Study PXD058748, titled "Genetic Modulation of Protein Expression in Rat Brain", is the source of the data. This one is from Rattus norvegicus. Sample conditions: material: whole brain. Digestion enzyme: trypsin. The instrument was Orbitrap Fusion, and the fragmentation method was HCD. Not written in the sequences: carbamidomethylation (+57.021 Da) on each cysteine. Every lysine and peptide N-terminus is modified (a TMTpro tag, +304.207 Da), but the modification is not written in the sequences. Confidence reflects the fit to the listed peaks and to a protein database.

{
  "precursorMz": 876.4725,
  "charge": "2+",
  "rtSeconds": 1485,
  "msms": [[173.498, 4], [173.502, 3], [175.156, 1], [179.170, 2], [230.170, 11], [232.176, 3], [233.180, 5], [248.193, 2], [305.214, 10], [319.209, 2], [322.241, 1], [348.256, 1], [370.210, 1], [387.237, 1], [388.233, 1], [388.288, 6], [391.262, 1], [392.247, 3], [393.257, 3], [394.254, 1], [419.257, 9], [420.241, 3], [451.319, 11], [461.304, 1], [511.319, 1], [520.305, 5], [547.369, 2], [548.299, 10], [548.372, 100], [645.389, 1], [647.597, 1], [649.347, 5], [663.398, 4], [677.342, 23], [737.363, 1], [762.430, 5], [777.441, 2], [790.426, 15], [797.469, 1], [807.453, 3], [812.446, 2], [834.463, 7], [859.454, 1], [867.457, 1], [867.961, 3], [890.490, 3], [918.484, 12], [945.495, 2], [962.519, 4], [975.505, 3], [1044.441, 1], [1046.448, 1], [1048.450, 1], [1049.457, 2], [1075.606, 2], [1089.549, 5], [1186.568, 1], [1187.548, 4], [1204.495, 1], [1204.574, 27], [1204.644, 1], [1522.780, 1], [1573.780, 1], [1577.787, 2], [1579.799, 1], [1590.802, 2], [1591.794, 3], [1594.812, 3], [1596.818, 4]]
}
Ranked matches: {"NEELQGNDPK": "99%"}
Calculated mass: 1750.9347 Da; Mass error: -2.4 ppm; Bond coverage: 9 of 9; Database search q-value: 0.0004; Residues the ladder does not order: none
Marked peaks: 305.214 is tag ion, 391.262 is a1, 419.257 is b1, 451.319 is y1, 520.305 is a2, 548.299 is b2, 548.372 is y2, 645.389 is y3-H2O, 649.347 is a3, 663.398 is y3, 677.342 is b3, 762.430 is a4, 777.441 is y4, 790.426 is b4, 834.463 is y5, 867.961 is p-NH3²⁺, 890.490 is a5, 918.484 is b5, 945.495 is y6-NH3, 962.519 is y6, 975.505 is b6, 1075.606 is y7, 1089.549 is b7, 1186.568 is b8-H2O, 1187.548 is b8-NH3, 1204.574 is b8, 1204.644 is y8